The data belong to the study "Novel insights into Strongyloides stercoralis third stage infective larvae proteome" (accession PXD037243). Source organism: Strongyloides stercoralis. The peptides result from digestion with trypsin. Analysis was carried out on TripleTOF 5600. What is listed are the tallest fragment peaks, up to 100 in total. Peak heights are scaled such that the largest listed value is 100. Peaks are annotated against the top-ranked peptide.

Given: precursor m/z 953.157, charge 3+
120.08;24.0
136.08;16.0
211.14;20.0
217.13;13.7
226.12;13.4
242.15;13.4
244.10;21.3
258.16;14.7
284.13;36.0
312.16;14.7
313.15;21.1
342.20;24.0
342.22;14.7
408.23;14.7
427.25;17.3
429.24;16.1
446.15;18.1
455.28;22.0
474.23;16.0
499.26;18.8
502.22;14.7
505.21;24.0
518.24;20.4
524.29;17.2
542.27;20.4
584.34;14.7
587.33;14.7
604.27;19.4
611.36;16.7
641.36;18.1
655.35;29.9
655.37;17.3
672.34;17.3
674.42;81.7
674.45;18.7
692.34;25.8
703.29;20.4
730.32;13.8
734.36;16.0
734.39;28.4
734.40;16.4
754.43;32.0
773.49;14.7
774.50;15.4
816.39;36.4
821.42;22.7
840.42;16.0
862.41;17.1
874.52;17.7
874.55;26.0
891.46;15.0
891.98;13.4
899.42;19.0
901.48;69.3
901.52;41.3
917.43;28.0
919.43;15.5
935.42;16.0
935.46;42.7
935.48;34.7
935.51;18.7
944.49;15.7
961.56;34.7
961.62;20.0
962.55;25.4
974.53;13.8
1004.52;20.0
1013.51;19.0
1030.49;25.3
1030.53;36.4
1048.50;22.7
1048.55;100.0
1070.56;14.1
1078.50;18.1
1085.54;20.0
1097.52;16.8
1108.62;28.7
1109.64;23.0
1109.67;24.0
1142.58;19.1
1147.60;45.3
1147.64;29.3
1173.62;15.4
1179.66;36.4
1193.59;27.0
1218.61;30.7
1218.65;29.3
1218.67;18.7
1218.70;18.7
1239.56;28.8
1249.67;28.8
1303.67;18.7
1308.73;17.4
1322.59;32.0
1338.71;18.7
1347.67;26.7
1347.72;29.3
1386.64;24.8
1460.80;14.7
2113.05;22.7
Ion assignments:
674.42,y6
773.49,y7
874.55,y8
961.56,y9
1179.66,y11
1308.73,y12
703.29,b7
917.43,b9
1030.49,b10
1193.59,b11
1322.59,b12
899.42,b9-H2O
120.08,imm. F
Call: SGLQDSDITLYELNEAFSTVPLFAVK
Match confidence: probable
Modifications: none
Monoisotopic mass: 2856.4433 Da
Backbone bonds with an ion: 11 of 25
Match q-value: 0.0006
From protein: Acetyl-CoA acetyltransferase (A0A0K0ESS3)
Protein positions: 303-328
Species: Strongyloides stercoralis